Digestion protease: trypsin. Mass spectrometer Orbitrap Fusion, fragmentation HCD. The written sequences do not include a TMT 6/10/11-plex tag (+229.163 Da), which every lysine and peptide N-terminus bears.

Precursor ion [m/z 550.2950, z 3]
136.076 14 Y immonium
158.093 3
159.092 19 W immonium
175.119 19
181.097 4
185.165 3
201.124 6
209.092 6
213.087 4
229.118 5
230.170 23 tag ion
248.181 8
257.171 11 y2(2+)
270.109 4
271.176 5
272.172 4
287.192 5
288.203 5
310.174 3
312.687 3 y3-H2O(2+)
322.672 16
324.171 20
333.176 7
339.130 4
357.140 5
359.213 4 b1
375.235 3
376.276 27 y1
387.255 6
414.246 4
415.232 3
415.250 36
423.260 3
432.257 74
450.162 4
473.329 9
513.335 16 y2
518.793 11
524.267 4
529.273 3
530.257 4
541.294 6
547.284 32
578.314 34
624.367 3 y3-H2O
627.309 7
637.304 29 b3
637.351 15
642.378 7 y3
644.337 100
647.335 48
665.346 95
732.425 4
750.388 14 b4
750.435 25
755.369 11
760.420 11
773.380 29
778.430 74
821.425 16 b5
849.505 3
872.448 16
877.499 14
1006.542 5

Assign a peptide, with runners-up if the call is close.
EYDLAWEHK (confident, 99%)
Likely also present: GQYSLVEPDGSIR (3+), giving y1 = 175.12; y2 = 288.20; y3 = 375.24; b2 = 415.25; y4 = 432.26; y5 = 547.28; b3 = 578.31; y6 = 644.34; b4 = 665.35; y7 = 773.38; b5 = 778.43; y8 = 872.45; b6 = 877.50; b7 = 1006.54